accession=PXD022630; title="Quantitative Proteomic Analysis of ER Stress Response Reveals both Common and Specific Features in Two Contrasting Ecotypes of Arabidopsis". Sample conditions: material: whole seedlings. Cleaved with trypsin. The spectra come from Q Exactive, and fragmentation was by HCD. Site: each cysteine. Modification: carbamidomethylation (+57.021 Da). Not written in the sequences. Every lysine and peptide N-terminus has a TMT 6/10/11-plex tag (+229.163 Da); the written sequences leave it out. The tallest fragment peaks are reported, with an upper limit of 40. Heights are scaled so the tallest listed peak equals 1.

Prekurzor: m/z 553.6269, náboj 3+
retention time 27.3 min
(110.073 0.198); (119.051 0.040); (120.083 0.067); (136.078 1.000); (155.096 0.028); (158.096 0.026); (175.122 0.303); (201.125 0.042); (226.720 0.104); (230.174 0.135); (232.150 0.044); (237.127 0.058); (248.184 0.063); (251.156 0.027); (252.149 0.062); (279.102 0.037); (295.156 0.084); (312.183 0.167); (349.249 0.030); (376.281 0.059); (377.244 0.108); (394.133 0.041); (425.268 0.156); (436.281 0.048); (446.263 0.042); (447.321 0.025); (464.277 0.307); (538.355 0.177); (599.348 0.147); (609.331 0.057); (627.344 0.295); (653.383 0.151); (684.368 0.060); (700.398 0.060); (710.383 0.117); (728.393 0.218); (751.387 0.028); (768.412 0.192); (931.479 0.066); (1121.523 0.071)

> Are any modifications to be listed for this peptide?
No modification to report.

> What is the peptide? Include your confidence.
FSYTYDDLIHR (0.99)

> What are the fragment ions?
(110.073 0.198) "imm. H"; (119.051 0.040) "unknown"; (120.083 0.067) "imm. F"; (136.078 1.000) "imm. Y"; (155.096 0.028) "unknown"; (158.096 0.026) "y1-NH3"; (175.122 0.303) "y1"; (201.125 0.042) "unknown"; (226.720 0.104) "unknown"; (230.174 0.135) "intact tag"; (232.150 0.044) "unknown"; (237.127 0.058) "unknown"; (248.184 0.063) "unknown"; (251.156 0.027) "int. IH"; (252.149 0.062) "unknown"; (279.102 0.037) "int. YD"; (295.156 0.084) "y2-NH3"; (312.183 0.167) "y2"; (349.249 0.030) "a1"; (376.281 0.059) "unknown"; (377.244 0.108) "b1"; (394.133 0.041) "int. YDD"; (425.268 0.156) "y3"; (436.281 0.048) "a2"; (446.263 0.042) "b2-H2O"; (447.321 0.025) "unknown"; (464.277 0.307) "b2"; (538.355 0.177) "y4"; (599.348 0.147) "a3"; (609.331 0.057) "b3-H2O"; (627.344 0.295) "b3"; (653.383 0.151) "y5"; (684.368 0.060) "unknown"; (700.398 0.060) "a4"; (710.383 0.117) "b4-H2O"; (728.393 0.218) "b4"; (751.387 0.028) "y6-NH3"; (768.412 0.192) "y6"; (931.479 0.066) "y7"; (1121.523 0.071) "b7"